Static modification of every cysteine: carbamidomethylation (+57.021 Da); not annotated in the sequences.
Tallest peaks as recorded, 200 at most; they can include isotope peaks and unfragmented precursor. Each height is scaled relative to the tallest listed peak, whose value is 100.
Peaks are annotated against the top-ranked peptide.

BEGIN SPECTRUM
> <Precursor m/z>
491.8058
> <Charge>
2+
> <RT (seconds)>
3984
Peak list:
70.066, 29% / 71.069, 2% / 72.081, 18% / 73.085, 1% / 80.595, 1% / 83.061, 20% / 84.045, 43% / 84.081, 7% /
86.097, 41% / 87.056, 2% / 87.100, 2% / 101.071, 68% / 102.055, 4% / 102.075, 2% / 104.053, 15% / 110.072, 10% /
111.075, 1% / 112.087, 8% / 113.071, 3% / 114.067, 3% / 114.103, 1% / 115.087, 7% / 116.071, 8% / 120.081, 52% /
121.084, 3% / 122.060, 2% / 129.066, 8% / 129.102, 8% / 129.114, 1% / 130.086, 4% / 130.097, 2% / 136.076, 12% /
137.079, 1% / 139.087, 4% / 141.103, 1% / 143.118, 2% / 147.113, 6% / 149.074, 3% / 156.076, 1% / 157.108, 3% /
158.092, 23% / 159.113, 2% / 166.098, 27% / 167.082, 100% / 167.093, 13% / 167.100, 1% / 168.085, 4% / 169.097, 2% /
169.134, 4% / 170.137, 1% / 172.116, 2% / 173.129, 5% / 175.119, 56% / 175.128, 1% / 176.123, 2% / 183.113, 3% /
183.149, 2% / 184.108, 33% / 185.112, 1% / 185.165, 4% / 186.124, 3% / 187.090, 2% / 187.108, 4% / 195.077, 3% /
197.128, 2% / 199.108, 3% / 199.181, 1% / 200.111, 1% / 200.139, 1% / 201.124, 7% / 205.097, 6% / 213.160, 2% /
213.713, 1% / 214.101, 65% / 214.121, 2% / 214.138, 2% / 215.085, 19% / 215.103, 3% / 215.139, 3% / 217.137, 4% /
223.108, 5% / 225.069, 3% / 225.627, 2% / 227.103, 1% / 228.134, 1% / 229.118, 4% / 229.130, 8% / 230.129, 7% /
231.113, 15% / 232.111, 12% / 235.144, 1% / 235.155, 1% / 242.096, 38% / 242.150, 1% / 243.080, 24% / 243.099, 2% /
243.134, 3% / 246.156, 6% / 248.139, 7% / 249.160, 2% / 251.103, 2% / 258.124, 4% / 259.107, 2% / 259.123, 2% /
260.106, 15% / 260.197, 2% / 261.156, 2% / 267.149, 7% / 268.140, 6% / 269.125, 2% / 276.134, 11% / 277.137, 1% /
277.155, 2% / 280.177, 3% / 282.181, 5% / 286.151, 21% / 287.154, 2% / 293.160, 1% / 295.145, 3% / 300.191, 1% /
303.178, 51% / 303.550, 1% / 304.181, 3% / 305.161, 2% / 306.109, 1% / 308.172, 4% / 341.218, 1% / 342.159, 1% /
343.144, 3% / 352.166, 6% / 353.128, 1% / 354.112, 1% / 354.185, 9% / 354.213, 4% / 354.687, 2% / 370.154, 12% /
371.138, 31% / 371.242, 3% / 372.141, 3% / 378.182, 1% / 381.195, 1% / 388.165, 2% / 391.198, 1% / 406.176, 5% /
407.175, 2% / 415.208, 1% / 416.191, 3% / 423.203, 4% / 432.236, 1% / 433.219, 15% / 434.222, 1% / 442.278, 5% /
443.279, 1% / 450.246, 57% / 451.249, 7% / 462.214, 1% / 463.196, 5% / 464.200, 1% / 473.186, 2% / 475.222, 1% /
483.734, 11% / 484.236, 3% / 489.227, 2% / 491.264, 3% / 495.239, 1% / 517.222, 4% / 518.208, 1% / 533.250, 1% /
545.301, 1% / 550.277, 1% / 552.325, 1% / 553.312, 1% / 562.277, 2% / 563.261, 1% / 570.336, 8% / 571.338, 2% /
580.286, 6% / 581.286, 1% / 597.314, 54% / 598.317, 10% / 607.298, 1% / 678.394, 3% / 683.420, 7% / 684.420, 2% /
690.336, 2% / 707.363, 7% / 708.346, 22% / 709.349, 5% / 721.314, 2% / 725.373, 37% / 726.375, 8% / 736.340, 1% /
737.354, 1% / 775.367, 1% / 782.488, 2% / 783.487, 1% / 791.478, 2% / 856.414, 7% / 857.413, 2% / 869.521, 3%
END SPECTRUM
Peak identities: 175.119 (y1) | 371.242 (y3) | 442.278 (y4) | 570.336 (y5) | 683.420 (y6) | 782.488 (y7) | 869.521 (y8) | 201.124 (b2) | 300.191 (b3) | 157.108 (y1-H2O) | 158.092 (y1-NH3) | 354.213 (y3-NH3) | 553.312 (y5-NH3) | 183.113 (b2-H2O) | 282.181 (b3-H2O) | 173.129 (a2) | 70.066 (P immonium) | 72.081 (V immonium) | 84.045 (Q-NH3 immonium) | 86.097 (L/I immonium) | 101.071 (Q immonium) | 112.087 (R-NH3 immonium) | 129.114 (R immonium) | 71.069 (P immonium+i) | 73.085 (V immonium+i) | 87.100 (L/I immonium+i) | 102.075 (Q immonium+i) | 176.123 (y1+i) | 443.279 (y4+i) | 571.338 (y5+i) | 684.420 (y6+i) | 783.487 (y7+i)
Proposed sequence: LSVLQAPVR 95%
Modified residues: none; Elemental formula: C44H79N13O12; Monoisotopic mass: 981.5971 Da; Matched intensity: 23%; Bonds covered: 7 of 8; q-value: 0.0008; Protein: Large ribosomal subunit protein uL10 (rplJ, P66048); Position in protein: 140-148; Protein's organism: Staphylococcus aureus; Order not shown by the fragments: P7-V8

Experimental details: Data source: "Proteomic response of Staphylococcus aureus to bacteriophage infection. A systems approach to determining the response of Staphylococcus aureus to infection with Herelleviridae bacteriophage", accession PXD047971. The specimen is from Staphylococcus aureus. The sample: strain: SA191REV (sequence type 239); material: cells; medium: LB. Proteins were digested with trypsin. Note that the instrument was Q Exactive HF.